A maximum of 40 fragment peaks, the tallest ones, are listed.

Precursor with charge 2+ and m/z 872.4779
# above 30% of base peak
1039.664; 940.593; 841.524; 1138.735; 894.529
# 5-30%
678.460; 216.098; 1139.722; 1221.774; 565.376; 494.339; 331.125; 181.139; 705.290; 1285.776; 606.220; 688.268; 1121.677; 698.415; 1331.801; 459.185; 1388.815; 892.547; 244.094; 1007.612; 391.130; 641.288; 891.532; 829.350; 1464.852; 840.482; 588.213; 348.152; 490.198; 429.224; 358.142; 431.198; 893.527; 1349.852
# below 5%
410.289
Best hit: TNDQM(ox)VVVYLASLIR(+6)
P(correct): 0.99
Other contenders: n/a
Formula: C70[13C]6H128N20O24S | Error: +4.6 ppm | Backbone bonds with an ion: 11 of 14 | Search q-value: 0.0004 | Protein: 26S proteasome non-ATPase regulatory subunit 7 (PSMD7, P51665) | Residues the ladder does not order: T1-N2, S12-I14
Annotated peaks: 181.139 = y1+; 216.098 = b2+; 244.094 = int. DQ; 331.125 = b3+; 391.130 = int. DQM(ox); 459.185 = b4+; 490.198 = int. DQM(ox)V; 494.339 = y4+; 565.376 = y5+; 588.213 = b5-H2O+; 606.220 = b5+; 641.288 = b6-CH4SO+; 678.460 = y6+; 688.268 = b6-NH3+; 698.415 = y12-H2O++; 705.290 = b6+; 840.482 = parent-CH4SO++; 841.524 = y7+; 940.593 = y8+; 1039.664 = y9+; 1138.735 = y10+; 1221.774 = y11-CH4SO+; 1285.776 = y11+; 1464.852 = y13-CH4SO+

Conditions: Source organism: Homo sapiens. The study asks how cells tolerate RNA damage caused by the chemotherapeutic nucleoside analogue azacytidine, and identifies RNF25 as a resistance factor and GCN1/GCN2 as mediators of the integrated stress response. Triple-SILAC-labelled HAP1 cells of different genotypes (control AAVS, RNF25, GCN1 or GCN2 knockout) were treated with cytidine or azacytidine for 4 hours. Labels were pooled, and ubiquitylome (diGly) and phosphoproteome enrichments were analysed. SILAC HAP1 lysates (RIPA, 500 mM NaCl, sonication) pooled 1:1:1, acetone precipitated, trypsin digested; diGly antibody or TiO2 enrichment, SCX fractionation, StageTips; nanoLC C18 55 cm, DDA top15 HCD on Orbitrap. Conditions of this sample: strain: HAP1; material: cells; dose: 5 µM; time: 4 hours; extract: diGly (ubiquitin remnant) peptide enrichment. Peptides were generated by digestion with trypsin. Instrument and fragmentation method: Q Exactive Plus, HCD.